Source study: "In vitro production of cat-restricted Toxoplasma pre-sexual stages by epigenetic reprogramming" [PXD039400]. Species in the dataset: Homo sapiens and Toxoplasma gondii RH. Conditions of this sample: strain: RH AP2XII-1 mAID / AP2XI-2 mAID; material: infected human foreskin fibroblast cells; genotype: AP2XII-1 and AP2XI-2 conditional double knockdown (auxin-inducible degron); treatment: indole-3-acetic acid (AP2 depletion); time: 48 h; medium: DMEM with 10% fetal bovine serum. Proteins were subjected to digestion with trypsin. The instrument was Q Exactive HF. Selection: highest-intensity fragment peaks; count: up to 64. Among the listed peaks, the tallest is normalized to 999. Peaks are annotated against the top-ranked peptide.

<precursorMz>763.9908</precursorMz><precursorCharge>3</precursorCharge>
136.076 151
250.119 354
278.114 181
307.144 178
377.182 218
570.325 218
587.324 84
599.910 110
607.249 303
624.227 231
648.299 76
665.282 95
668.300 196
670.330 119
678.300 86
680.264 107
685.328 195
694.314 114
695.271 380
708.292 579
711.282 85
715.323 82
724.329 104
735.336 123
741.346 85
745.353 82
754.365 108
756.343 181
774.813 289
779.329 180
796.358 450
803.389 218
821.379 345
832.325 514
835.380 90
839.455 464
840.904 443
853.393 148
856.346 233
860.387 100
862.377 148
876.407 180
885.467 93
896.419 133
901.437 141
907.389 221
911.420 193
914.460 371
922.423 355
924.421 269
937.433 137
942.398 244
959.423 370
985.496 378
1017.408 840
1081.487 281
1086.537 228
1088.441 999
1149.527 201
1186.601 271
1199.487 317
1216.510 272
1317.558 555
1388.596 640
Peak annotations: y2 +C[Carbamidomethyl]K = 307.144, y5 +SDD = 624.227, y6 +A = 695.271, y7 +H = 832.325, y9 +GQ = 1017.408, y10 +A = 1088.441, y11 +Q = 1216.510, y12 +T = 1317.558, y13 +A = 1388.596, y14++ +C[Carbamidomethyl] = 774.813, y15++ +Y = 856.346, b2 +NY = 278.114, b3 +V = 377.182, y11-NH3 = 1199.487, b6-H2O = 724.329, a2 = 250.119, Imm-Y = 136.076
Sequence: NYVTTYC[Carbamidomethyl]ATQAGQHASDDC[Carbamidomethyl]K [99%]
Modified residues: carbamidomethylation on C7 and carbamidomethylation on C19; Formula: C93H140N28O36S2; Error: +3.5 ppm; Matched intensity: 40%; Backbone bonds with an ion: 13 of 19; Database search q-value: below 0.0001; Source protein: SRS54 (BN1205_100870, B6K9M8); Position in protein: 266-285; Species: Toxoplasma gondii; Order not fixed by the main ion series: N1-Y2, G12-Q13, S16-D18, C19-K20
Apparently also in the isolation window: VPQDNNQYC[Carbamidomethyl]SGTTLTGC[Carbamidomethyl]NEK/3 at m/z 762.67, with y5 = 607.249, b6 = 668.300, b7 = 796.358, y7 = 821.379, b8 = 959.423